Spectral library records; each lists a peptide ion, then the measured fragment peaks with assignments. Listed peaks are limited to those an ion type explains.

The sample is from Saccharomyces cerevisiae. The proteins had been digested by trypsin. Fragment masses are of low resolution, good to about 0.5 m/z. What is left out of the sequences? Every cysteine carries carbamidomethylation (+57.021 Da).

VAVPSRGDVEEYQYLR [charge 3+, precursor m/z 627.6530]
mz = 806.43 rel = 100 ion = y13++
mz = 579.36 rel = 35 ion = y4+
mz = 855.96 rel = 27 ion = y14++
mz = 891.48 rel = 25 ion = y15++
mz = 571.33 rel = 17 ion = y14+++
mz = 594.95 rel = 13 ion = y15+++
mz = 451.31 rel = 12 ion = y3+
mz = 742.43 rel = 11 ion = y5+
mz = 757.91 rel = 11 ion = y12++
mz = 610.25 rel = 10 ion = b6+
mz = 871.45 rel = 9 ion = y6+
mz = 371.74 rel = 8 ion = y5++
mz = 226.21 rel = 7 ion = y3++
Chance of being right: 99%

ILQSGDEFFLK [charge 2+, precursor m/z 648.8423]
mz = 942.50 rel = 100 ion = y8+
mz = 943.50 rel = 63 ion = y8+ isotope
mz = 1070.56 rel = 55 ion = y9+
mz = 1071.56 rel = 41 ion = y9+ isotope
mz = 855.46 rel = 32 ion = y7+
mz = 526.80 rel = 30 ion = y9-H2O++
mz = 856.47 rel = 21 ion = y7+ isotope
mz = 355.28 rel = 20 ion = b3+
mz = 535.80 rel = 20 ion = y9++
mz = 199.22 rel = 20 ion = a2+
mz = 407.31 rel = 18 ion = y3+
mz = 242.19 rel = 11 ion = y2-H2O+
mz = 554.37 rel = 11 ion = y4+
mz = 592.34 rel = 10 ion = y10++
mz = 1052.54 rel = 9 ion = y9-H2O+
mz = 442.31 rel = 8 ion = b4+
mz = 924.45 rel = 8 ion = y8-H2O+
mz = 743.40 rel = 6 ion = b7+
mz = 419.25 rel = 6 ion = y7-H2O++
mz = 227.22 rel = 5 ion = b2+
mz = 683.42 rel = 5 ion = y5+
mz = 1183.65 rel = 5 ion = y10+
mz = 471.76 rel = 5 ion = y8++
Chance of being right: 99%

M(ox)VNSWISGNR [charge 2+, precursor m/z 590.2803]
mz = 433.25 rel = 100 ion = y4+
mz = 933.50 rel = 87 ion = y8+
mz = 546.34 rel = 51 ion = y5+
mz = 732.42 rel = 40 ion = y6+
mz = 819.45 rel = 37 ion = y7+
mz = 361.19 rel = 25 ion = b3+
mz = 448.23 rel = 21 ion = b4+
mz = 820.45 rel = 20 ion = y7+ isotope
mz = 733.42 rel = 20 ion = y6+ isotope
mz = 934.50 rel = 18 ion = y8+ isotope
mz = 547.35 rel = 16 ion = y5+ isotope
mz = 434.26 rel = 15 ion = y4+ isotope
mz = 616.29 rel = 15 ion = b5-H2O+
mz = 430.21 rel = 12 ion = b4-H2O+
mz = 219.16 rel = 10 ion = a2+
mz = 634.31 rel = 10 ion = b5+
mz = 247.15 rel = 10 ion = b2+
mz = 915.49 rel = 9 ion = y8-H2O+
mz = 729.38 rel = 9 ion = b6-H2O+
mz = 801.44 rel = 7 ion = y7-H2O+
mz = 416.22 rel = 6 ion = y4-NH3+
mz = 1032.57 rel = 6 ion = y9+
Chance of being right: 99%

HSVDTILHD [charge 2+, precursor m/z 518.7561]
mz = 635.35 rel = 100 ion = b6-H2O+
mz = 748.44 rel = 97 ion = b7-H2O+
mz = 540.28 rel = 64 ion = b5+
mz = 207.13 rel = 63 ion = b2-H2O+
mz = 766.44 rel = 60 ion = b7+
mz = 271.14 rel = 56 ion = y2+
mz = 812.45 rel = 47 ion = y7+
mz = 899.49 rel = 41 ion = y8+
mz = 439.23 rel = 39 ion = b4+
mz = 767.46 rel = 30 ion = b7+ isotope
mz = 512.29 rel = 28 ion = a5+
mz = 541.29 rel = 25 ion = b5+ isotope
mz = 713.39 rel = 25 ion = y6+
mz = 653.37 rel = 20 ion = b6+
mz = 497.31 rel = 19 ion = y4+
mz = 384.23 rel = 19 ion = y3+
mz = 794.45 rel = 19 ion = y7-H2O+
mz = 749.44 rel = 17 ion = b7-H2O+ isotope
mz = 738.46 rel = 17 ion = a7+
mz = 625.37 rel = 17 ion = a6+
mz = 522.27 rel = 15 ion = b5-H2O+
mz = 900.51 rel = 15 ion = y8+ isotope
Chance of being right: 99%